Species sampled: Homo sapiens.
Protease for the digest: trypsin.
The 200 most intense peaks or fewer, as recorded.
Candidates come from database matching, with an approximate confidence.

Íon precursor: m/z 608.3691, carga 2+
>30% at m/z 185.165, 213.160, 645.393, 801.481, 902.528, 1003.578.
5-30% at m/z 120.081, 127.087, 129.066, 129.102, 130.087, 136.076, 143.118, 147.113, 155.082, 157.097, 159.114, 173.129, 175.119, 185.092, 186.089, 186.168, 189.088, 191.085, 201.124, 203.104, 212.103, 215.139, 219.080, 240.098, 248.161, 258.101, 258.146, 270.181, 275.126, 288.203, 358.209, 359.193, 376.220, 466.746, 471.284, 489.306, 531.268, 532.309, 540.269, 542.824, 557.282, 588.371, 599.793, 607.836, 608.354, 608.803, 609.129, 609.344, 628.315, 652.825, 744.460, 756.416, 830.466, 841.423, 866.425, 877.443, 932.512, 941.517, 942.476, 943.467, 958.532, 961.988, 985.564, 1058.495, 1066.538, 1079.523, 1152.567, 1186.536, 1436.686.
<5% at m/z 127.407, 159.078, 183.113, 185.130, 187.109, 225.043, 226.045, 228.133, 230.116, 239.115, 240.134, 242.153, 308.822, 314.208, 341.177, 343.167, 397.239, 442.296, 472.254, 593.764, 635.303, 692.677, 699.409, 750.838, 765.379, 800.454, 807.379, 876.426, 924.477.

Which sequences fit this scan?
LVTTGVLK(+27.99)QTK (0.90)

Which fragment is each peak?
129.10 (y1-H2O+), 130.09 (y1-NH3+), 147.11 (y1+), 157.10 (internal GV), 159.08 (internal TG), 173.13 (internal VT-CO), 183.11 (internal VT-H2O), 185.09 (internal TT-H2O), 185.17 (a2+), 186.17 (a2+ 13C), 201.12 (internal VT), 203.10 (internal TT), 212.10 (internal QT-H2O), 213.16 (b2+), 230.12 (internal QT), 240.13 (internal TGV-H2O), 248.16 (y2+), 258.15 (internal TGV), 270.18 (internal LK(+27.99)), 314.21 (b3+), 358.21 (y3-H2O+), 359.19 (y3-NH3+), 376.22 (y3+), 532.31 (y4+), 542.82 (y10-H2O++), 645.39 (y5+), 744.46 (y6+), 801.48 (y7+), 902.53 (y8+), 985.56 (y9-H2O+), 1003.58 (y9+)

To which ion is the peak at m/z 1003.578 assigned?
What appears at m/z 1003.578 is y9+, namely the last 9 residues (TTGVLKQTK), charge 1+.

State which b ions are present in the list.
b2 and b3.

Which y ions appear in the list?
y1, y2, y3, y4, y5, y6, y7, y8 and y9.

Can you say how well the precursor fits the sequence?
Theoretical m/z 608.3690; mass error +0.2 ppm.